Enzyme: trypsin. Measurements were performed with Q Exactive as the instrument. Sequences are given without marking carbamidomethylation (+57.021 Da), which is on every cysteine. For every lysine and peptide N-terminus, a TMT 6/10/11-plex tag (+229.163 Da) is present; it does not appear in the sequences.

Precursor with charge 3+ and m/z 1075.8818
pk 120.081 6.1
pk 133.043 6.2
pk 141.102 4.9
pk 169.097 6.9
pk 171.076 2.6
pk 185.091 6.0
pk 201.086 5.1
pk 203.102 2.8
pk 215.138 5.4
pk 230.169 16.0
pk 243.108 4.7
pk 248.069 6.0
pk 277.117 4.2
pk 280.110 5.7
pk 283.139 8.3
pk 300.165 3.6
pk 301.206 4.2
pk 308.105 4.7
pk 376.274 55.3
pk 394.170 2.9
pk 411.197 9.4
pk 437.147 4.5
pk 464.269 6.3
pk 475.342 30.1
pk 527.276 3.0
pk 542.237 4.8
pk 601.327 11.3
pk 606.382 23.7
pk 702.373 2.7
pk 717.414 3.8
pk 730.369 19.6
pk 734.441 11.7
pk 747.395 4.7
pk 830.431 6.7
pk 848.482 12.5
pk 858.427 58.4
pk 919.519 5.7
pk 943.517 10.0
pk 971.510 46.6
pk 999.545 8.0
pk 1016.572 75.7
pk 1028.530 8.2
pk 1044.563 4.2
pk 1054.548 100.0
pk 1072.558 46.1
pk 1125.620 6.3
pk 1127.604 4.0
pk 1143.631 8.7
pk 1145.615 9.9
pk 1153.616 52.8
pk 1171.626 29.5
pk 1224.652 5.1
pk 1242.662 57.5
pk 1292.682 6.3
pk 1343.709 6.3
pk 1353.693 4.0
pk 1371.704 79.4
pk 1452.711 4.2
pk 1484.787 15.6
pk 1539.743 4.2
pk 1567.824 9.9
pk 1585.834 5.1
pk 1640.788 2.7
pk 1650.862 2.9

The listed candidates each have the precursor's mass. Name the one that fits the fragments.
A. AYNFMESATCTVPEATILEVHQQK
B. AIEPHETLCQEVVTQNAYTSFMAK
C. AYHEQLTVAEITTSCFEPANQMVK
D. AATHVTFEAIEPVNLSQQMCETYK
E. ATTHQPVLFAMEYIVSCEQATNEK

AYHEQLTVAEITTSCFEPANQMVK, candidate C. b and y ions matched in the spectrum: 3 for A, 2 for B, 24 for C, 2 for D and 3 for E.

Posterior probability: 99%
Ion assignments: 120.081 [immonium F]; 133.043 [immonium C(cam)]; 141.102 [int PA-CO]; 169.097 [int PA]; 185.091 [int TT-H2O]; 201.086 [int AE]; 203.102 [int TT]; 215.138 [int LT]; 230.169 [tag ion]; 243.108 [int NQ]; 248.069 [int SC]; 277.117 [int FE]; 280.110 [int CF-CO]; 283.139 [int PAN]; 301.206 [b1]; 308.105 [int CF]; 376.274 [y1]; 411.197 [int PANQ]; 437.147 [int CFE]; 464.269 [b2]; 475.342 [y2]; 542.237 [int PANQM]; 601.327 [b3]; 606.382 [y3]; 702.373 [a4]; 717.414 [y4-NH3]; 730.369 [b4]; 734.441 [y4]; 830.431 [a5]; 848.482 [y5]; 858.427 [b5]; 919.519 [y6]; 943.517 [a6]; 971.510 [b6]; 999.545 [y7-NH3]; 1016.572 [y7]; 1044.563 [a7]; 1054.548 [b7-H2O]; 1072.558 [b7]; 1127.604 [y8-H2O]; 1143.631 [a8]; 1145.615 [y8]; 1153.616 [b8-H2O]; 1171.626 [b8]; 1224.652 [b9-H2O]; 1242.662 [b9]; 1292.682 [y9]; 1343.709 [a10]; 1353.693 [b10-H2O]; 1371.704 [b10]; 1452.711 [y10]; 1484.787 [b11]; 1539.743 [y11]; 1567.824 [b12-H2O]; 1585.834 [b12]; 1640.788 [y12]